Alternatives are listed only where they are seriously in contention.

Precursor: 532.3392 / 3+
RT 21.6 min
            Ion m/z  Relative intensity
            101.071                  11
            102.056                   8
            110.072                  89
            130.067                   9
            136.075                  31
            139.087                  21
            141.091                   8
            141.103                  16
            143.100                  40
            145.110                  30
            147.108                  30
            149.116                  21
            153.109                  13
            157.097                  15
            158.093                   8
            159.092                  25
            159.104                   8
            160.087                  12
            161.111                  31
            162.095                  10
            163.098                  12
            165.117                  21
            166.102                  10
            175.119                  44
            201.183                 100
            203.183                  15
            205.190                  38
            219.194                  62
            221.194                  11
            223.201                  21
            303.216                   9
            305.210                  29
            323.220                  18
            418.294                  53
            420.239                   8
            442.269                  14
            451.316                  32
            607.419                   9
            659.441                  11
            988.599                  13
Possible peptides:
- [+304.2054]-LLQLTDK[+304.2054]R, fairly confident
Mods: an iTRAQ 8-plex tag on the N-terminus and an iTRAQ 8-plex tag on K7 | Theoretical neutral mass: 1594.0027 Da | Intensity explained: 18% | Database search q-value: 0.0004 | Residues whose order the peaks leave open: L2-Q3, L4-D6
Peak assignments:
175.119,y1
607.419,y2
418.294,b1
659.441,b3
988.599,b6
158.093,y1-NH3
101.071,immonium Q
305.210,intact tag

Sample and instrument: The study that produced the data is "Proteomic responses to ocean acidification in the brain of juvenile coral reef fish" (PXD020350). The biological material was derived from Acanthochromis polyacanthus. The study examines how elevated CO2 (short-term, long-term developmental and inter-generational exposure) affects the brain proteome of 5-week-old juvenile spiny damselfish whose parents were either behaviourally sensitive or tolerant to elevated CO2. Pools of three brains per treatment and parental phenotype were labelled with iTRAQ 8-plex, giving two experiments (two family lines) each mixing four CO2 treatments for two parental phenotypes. For digestion, trypsin was used. Which instrument? Q Exactive HF.